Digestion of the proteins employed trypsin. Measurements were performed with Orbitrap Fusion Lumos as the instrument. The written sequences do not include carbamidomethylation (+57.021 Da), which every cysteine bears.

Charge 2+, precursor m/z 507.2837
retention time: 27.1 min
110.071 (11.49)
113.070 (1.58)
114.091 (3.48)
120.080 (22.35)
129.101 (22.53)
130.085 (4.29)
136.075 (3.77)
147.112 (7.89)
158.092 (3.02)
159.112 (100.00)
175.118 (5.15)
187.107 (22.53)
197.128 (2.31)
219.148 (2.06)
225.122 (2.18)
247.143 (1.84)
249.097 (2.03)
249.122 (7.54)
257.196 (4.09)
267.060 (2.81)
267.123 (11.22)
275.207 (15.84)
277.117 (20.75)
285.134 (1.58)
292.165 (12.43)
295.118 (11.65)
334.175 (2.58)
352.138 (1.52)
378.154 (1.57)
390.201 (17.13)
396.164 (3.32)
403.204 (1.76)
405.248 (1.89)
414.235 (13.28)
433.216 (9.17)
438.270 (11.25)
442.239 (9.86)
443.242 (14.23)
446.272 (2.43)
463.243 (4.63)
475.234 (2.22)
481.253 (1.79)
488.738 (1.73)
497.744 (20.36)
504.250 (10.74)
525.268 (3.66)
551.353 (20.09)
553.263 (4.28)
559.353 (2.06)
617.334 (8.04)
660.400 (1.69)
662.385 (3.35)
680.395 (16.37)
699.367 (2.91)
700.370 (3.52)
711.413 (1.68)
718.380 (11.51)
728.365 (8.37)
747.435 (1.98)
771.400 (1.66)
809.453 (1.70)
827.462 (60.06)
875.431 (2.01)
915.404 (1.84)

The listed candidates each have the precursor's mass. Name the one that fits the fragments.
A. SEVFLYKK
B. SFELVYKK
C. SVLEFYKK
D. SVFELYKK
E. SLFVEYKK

Option: D; peptide: SVFELYKK. Tally of matched b and y ions: 4 for A, 3 for B, 6 for C, 9 for D and 3 for E.

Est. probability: 99%
Fragment annotation:
imm F: 120.080
y1-H2O: 129.101
y1-NH3: 130.085
imm Y: 136.075
y1: 147.112
a2: 159.112
b2: 187.107
int. VF-CO: 219.148
int. VF: 247.143
int. FE-CO: 249.122
y2-H2O: 257.196
y2: 275.207
int. FE: 277.117
int. YK: 292.165
b3: 334.175
int. FEL: 390.201
int. LYK: 405.248
y6(2+): 414.235
y3: 438.270
y4: 551.353
int. FELY: 553.263
y5-H2O: 662.385
y5: 680.395
y6-H2O: 809.453
y6: 827.462